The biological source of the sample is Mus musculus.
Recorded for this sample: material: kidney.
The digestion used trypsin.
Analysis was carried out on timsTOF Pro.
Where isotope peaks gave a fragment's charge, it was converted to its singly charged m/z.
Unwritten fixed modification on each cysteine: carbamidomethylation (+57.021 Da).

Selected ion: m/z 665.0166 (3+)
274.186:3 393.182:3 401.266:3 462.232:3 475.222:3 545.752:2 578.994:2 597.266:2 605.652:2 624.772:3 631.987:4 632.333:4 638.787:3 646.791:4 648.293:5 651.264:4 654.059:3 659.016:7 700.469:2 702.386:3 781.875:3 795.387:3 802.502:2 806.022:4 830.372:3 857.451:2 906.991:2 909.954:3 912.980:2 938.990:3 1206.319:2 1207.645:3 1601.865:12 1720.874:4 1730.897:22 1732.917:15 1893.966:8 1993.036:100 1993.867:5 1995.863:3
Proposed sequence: VYESIGHYGGETVK[+86.0368]IVR
Probability correct: 85%
Formula: C90H141N23O28
Calculated monoisotopic mass: 1992.0316 Da
Mass error: -1.8 ppm
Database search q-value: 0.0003
Protein match: Protein PALS1 (Pals1, Q9JLB2)
Residues: 242-258
Organism: Mus musculus
Precursor neutral mass: 1992.028 Da
Order not shown by the fragments: S4-Y8, G9-E11, V13-I15
What each peak is: 274.186 = y2+ +VR; 700.469 = y5+ +VK[+86.0368]I; 401.266 = y6++ +T; 1601.865 = y14+; 1730.897 = y15+ +E; 1893.966 = y16+ +Y; 475.222 = b8++; 909.954 = b16++; 857.451 = y15-NH3++; 659.016 = prec-H2O+++; 1993.036 = prec+